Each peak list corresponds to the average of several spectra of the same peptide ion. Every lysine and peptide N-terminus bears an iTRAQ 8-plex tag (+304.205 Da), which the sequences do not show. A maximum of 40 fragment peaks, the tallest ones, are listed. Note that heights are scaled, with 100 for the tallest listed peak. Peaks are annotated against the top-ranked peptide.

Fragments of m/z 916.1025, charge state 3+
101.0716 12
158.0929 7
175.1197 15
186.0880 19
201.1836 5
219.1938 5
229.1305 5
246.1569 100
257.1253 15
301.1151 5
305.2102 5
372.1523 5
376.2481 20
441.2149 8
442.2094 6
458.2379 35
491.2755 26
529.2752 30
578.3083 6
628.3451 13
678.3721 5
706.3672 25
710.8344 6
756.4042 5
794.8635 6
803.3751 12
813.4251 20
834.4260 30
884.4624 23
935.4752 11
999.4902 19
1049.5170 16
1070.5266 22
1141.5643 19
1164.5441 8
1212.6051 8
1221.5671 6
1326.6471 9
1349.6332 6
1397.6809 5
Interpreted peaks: y1 +R (175.1197) | y2 +A (246.1569) | y4 +PD (458.2379) | y5 +A (529.2752) | y6 +V (628.3451) | y7 +Q (756.4042) | y8 +G (813.4251) | y9 +A (884.4624) | y10 +D (999.4902) | y11 +A (1070.5266) | y12 +A (1141.5643) | y13 +A (1212.6051) | y14 +N (1326.6471) | y15 +A (1397.6809) | b1 +A (376.2481) | b2 +D (491.2755) | b3 +S (578.3083) | b5 +GA (706.3672) | b6 +Q (834.4260) | b7 +T (935.4752) | b8 +N (1049.5170) | b9 +N(deam) (1164.5441) | b10 +G (1221.5671) | b11 +Q (1349.6332) | y1-NH3 (158.0929) | y2-NH3 (229.1305) | y4-NH3 (441.2149) | a5 (678.3721) | internal-GQ (186.0880) | internal-GAQ (257.1253) | internal-N(deam)GQ (301.1151) | internal-N(deam)GQA (372.1523) | imm(Q) (101.0716) | cleaved tag (305.2102)
Match: ADSGAQTNN(deam)GQANAAADAGQVAPDAR
P(correct): 98%
Matched intensity: 93% | Bond coverage: 23 of 25 | Protein: Uncharacterized protein YbgS (ybgS, P0AAV6) | Order taken from the database: G4-A5, P23-D24

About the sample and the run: The sample is from Escherichia coli. Method used for fragmentation: HCD.